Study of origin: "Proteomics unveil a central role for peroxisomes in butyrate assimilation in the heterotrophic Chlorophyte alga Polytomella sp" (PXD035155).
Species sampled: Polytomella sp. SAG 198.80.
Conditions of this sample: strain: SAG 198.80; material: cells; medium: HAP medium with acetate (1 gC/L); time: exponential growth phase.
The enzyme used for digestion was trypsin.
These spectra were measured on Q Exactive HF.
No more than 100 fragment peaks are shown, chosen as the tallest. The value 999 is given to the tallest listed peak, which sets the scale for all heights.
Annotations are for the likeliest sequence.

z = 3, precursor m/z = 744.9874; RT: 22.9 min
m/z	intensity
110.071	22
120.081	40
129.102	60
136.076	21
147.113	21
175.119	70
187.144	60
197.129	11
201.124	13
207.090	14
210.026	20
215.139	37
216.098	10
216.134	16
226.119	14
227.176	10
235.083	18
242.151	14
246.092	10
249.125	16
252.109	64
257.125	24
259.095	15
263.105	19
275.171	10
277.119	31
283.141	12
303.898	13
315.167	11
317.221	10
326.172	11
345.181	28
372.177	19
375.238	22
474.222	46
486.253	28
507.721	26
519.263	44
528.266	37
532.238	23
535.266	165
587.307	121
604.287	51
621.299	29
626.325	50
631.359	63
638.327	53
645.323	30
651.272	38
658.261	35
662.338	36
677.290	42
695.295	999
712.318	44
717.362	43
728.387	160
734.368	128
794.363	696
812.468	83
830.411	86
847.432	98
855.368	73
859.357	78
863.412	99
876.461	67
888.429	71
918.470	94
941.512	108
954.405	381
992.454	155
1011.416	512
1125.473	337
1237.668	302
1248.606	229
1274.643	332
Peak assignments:
175.119,y1 +R
375.238,y3 +TV
535.266,y4 +C[Carbamidomethyl]
695.295,y5 +C[Carbamidomethyl]
794.363,y6 +V
954.405,y7 +C[Carbamidomethyl]
1011.416,y8 +G
1125.473,y9 +N
216.134,b2 +SK
345.181,b3 +E
474.222,b4 +E
587.307,b5 +I
734.368,b6 +F
863.412,b7 +E
677.290,y5-H2O
201.124,TV internal
246.092,MN internal
249.125,FE-CO internal
259.095,EE internal
277.119,FE internal
372.177,EEI internal
120.081,immonium F
Peptide call: SKEEIFEMNNGC[Carbamidomethyl]VC[Carbamidomethyl]C[Carbamidomethyl]TVR, 0.99
PTMs: carbamidomethylation on C12, carbamidomethylation on C14 and carbamidomethylation on C15
Theoretical neutral mass: 2231.9432 Da
Precursor error: -1.3 ppm
Matched intensity: 55%
Cleavages seen: 14 of 17
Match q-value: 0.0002
Protein match: CobW/HypB/UreG nucleotide-binding domain-containing protein (PPAR00522_LOCUS112, A0A7S0ULM0)
Residues: 62-79
Precursor neutral mass: 2231.940 Da
Residues the ladder does not order: S1-K2, M8-N9, T16-V17